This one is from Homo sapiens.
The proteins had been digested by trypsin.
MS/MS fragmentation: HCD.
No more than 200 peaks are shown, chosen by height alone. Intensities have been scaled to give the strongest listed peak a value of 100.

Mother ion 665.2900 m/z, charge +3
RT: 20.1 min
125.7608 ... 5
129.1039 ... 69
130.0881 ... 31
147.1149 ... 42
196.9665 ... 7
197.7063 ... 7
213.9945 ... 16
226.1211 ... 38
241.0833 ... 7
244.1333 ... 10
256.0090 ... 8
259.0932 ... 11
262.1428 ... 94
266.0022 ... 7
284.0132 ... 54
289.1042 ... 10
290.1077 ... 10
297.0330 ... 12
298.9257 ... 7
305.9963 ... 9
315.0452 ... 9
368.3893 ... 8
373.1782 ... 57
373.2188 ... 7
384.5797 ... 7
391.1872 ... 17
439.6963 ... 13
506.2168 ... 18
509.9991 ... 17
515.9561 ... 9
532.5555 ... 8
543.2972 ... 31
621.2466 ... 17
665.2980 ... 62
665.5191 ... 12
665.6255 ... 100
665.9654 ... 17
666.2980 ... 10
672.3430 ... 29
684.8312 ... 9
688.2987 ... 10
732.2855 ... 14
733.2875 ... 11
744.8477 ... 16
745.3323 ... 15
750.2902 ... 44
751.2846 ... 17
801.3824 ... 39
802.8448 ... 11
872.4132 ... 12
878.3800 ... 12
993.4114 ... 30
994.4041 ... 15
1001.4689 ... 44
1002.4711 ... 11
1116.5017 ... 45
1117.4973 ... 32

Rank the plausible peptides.
RKEEEEAEDKEDDEDK - high, 99%

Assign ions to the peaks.
147.1149: y1
262.1428: y2
391.1872: y3
506.2168: y4
621.2466: y5
750.2902: y6
878.3800: y7
439.6963: y7²⁺
993.4114: y8
543.2972: b4
672.3430: b5
801.3824: b6
872.4132: b7
1001.4689: b8
1116.5017: b9
744.8477: b12²⁺
129.1039: y1-H2O
130.0881: y1-NH3
244.1333: y2-H2O
373.1782: y3-H2O
732.2855: y6-H2O
665.2980: p³⁺
733.2875: y6-H2O+i
1002.4711: b8+i
1117.4973: b9+i

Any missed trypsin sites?
Count: 3. Location: after R1, K2 and K10.

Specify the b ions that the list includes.
b4, b5, b6, b7, b8, b9 and b12.